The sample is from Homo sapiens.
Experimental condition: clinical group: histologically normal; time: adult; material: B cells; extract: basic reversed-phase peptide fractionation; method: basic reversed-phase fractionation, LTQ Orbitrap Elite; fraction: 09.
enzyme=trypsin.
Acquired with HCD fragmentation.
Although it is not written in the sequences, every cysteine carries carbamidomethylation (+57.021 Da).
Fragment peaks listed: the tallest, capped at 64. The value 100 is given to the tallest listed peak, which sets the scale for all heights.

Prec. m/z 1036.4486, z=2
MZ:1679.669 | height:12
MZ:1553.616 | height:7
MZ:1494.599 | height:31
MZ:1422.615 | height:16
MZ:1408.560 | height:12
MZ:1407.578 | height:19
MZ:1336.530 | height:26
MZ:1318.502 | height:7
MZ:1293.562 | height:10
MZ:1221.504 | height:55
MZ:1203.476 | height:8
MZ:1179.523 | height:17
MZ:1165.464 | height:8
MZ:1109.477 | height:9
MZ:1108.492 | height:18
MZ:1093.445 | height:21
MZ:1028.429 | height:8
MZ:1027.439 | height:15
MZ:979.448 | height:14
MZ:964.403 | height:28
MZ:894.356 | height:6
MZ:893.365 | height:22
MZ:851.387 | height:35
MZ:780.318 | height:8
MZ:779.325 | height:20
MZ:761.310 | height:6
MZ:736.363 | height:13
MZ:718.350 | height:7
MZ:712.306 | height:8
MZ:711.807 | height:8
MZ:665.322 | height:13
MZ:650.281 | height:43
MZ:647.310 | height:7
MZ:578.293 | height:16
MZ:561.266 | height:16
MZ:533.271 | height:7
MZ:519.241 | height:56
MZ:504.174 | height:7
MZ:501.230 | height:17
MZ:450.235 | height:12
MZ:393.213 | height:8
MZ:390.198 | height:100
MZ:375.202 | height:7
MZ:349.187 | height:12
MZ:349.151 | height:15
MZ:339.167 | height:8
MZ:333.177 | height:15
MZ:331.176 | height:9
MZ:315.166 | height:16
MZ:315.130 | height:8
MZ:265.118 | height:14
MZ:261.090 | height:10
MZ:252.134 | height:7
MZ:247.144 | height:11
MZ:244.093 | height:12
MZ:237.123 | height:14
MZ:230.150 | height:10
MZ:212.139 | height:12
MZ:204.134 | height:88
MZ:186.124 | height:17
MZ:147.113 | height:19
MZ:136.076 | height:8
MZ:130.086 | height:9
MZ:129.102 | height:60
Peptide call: KTYGQSADGAEANEMEGEGK
Reliability: confident
Molecular formula: C83H130N24O36S
Calculated mass: 2070.8800 Da
Mass error: +1.3 ppm
Bond coverage: 17 of 19
Precursor neutral mass: 2070.883 Da
Stretches of unproven order: K1-T2, G9-A10
Matched peaks:
MZ:1679.669 | height:12 | id:y17
MZ:1553.616 | height:7 | id:?
MZ:1494.599 | height:31 | id:y15
MZ:1422.615 | height:16 | id:b14
MZ:1408.560 | height:12 | id:?
MZ:1407.578 | height:19 | id:y14
MZ:1336.530 | height:26 | id:y13
MZ:1318.502 | height:7 | id:?
MZ:1293.562 | height:10 | id:b13
MZ:1221.504 | height:55 | id:y12
MZ:1203.476 | height:8 | id:?
MZ:1179.523 | height:17 | id:b12
MZ:1165.464 | height:8 | id:?
MZ:1109.477 | height:9 | id:?
MZ:1108.492 | height:18 | id:b11
MZ:1093.445 | height:21 | id:y10
MZ:1028.429 | height:8 | id:?
MZ:1027.439 | height:15 | id:prec-H2O++
MZ:979.448 | height:14 | id:b10
MZ:964.403 | height:28 | id:y9
MZ:894.356 | height:6 | id:?
MZ:893.365 | height:22 | id:y8
MZ:851.387 | height:35 | id:b8
MZ:780.318 | height:8 | id:?
MZ:779.325 | height:20 | id:y7
MZ:761.310 | height:6 | id:y7-H2O
MZ:736.363 | height:13 | id:b7
MZ:718.350 | height:7 | id:b7-H2O
MZ:712.306 | height:8 | id:b14++ iso1
MZ:711.807 | height:8 | id:b14++
MZ:665.322 | height:13 | id:b6
MZ:650.281 | height:43 | id:y6
MZ:647.310 | height:7 | id:b6-H2O
MZ:578.293 | height:16 | id:b5
MZ:561.266 | height:16 | id:b5-NH3
MZ:533.271 | height:7 | id:?
MZ:519.241 | height:56 | id:y5
MZ:504.174 | height:7 | id:int(NEME)
MZ:501.230 | height:17 | id:y5-H2O
MZ:450.235 | height:12 | id:b4
MZ:393.213 | height:8 | id:b3
MZ:390.198 | height:100 | id:y4
MZ:375.202 | height:7 | id:b3-H2O
MZ:349.187 | height:12 | id:?
MZ:349.151 | height:15 | id:int(YGQ)
MZ:339.167 | height:8 | id:?
MZ:333.177 | height:15 | id:y3
MZ:331.176 | height:9 | id:?
MZ:315.166 | height:16 | id:y3-H2O
MZ:315.130 | height:8 | id:int(EAN)
MZ:265.118 | height:14 | id:int(TY)
MZ:261.090 | height:10 | id:int(EM)
MZ:252.134 | height:7 | id:?
MZ:247.144 | height:11 | id:?
MZ:244.093 | height:12 | id:int(NE)
MZ:237.123 | height:14 | id:int(TY-CO)
MZ:230.150 | height:10 | id:b2
MZ:212.139 | height:12 | id:b2-H2O
MZ:204.134 | height:88 | id:y2
MZ:186.124 | height:17 | id:y2-H2O
MZ:147.113 | height:19 | id:y1
MZ:136.076 | height:8 | id:Y immonium
MZ:130.086 | height:9 | id:y1-NH3
MZ:129.102 | height:60 | id:y1-H2O